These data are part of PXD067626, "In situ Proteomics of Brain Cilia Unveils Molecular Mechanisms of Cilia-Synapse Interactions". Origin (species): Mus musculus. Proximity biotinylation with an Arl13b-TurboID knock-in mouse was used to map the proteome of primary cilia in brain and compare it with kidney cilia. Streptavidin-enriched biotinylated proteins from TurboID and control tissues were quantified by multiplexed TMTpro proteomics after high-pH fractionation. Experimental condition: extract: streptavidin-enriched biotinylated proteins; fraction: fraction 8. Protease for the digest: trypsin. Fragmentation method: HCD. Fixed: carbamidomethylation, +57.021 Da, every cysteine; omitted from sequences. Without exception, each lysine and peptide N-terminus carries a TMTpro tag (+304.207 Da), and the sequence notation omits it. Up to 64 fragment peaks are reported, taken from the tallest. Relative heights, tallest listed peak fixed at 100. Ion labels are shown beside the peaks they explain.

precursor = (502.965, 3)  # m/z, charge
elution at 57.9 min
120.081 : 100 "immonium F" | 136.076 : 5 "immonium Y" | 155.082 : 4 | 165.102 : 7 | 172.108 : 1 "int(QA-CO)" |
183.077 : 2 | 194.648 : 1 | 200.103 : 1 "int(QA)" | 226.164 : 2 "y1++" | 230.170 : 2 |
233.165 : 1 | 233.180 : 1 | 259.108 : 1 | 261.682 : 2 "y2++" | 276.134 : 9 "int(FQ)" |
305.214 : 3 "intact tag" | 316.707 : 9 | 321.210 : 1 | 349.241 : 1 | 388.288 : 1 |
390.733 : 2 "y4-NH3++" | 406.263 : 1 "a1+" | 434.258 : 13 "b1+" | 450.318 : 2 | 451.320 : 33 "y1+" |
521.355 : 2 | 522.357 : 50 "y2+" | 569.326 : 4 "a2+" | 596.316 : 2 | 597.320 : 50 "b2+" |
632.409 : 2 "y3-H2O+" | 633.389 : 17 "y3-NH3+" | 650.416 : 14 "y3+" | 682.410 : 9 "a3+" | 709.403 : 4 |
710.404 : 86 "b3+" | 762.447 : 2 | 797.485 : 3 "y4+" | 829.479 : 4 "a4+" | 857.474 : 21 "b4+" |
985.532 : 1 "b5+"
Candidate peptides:
#1 EYLFQAK, probability 0.99
Modifications: only the fixed ones
Bond coverage: 6 of 6